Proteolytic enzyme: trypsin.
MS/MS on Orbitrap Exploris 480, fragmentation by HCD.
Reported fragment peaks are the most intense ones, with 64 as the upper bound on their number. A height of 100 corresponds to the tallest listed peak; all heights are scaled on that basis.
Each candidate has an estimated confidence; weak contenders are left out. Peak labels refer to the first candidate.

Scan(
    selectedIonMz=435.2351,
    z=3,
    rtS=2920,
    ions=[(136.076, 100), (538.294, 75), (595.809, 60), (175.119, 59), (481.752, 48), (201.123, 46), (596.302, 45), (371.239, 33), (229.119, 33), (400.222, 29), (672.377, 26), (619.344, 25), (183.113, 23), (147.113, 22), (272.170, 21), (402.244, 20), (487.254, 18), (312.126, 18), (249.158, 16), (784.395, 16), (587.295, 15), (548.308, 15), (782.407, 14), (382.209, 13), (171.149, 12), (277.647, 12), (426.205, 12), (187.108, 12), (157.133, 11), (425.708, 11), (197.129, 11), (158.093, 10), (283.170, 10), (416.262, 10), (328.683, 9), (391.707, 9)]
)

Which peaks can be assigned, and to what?
136.076 (imm(Y)); 538.294 (y8^2); 595.809 (y9^2); 175.119 (y1); 481.752 (y7^2); 201.123 (a2); 229.119 (b2); 400.222 (y6^2); 619.344 (y5-17); 272.170 (y2); 487.254 (b4-18); 587.295 (y9-17^2); 548.308 (y4-17); 782.407 (y6-17); 158.093 (y1-17); 283.170 (y4^2); 391.707 (y6-17^2)

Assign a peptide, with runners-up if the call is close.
{"LDLYYAHRPR": "firm"}